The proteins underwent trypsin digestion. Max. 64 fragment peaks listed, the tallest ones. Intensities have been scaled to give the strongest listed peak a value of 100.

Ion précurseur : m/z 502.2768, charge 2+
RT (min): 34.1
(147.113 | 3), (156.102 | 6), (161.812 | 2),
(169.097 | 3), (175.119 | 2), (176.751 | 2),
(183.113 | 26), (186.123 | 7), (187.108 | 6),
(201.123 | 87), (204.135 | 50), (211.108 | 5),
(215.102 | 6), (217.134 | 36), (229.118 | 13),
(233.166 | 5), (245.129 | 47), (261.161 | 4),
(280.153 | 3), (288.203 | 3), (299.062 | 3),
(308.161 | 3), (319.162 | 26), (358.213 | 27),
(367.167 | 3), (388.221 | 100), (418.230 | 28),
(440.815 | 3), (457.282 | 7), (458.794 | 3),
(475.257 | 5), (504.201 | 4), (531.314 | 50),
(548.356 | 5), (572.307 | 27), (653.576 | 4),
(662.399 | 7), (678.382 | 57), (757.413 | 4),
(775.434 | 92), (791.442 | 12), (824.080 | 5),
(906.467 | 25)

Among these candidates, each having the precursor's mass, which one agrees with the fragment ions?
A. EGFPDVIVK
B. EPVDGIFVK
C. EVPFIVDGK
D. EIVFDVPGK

Option C. Matched b and y ions per candidate: 1 for A, 2 for B, 9 for C and 2 for D.

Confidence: firm
Ions assigned: y1 (147.113) | y2 (204.135) | y3 (319.162) | y4 (418.230) | y5 (531.314) | y6 (678.382) | y7 (775.434) | y7²⁺ (388.221) | b2 (229.118) | y2-H2O (186.123) | y2-NH3 (187.108) | b2-H2O (211.108) | b3-H2O (308.161) | a2 (201.123) | internal-VD (215.102) | internal-PF-CO (217.134) | internal-FI-CO (233.166) | internal-PF (245.129) | internal-FI (261.161) | internal-PFI (358.213) | internal-VPFI (457.282) | internal-FIVD (475.257) | internal-PFIVD (572.307)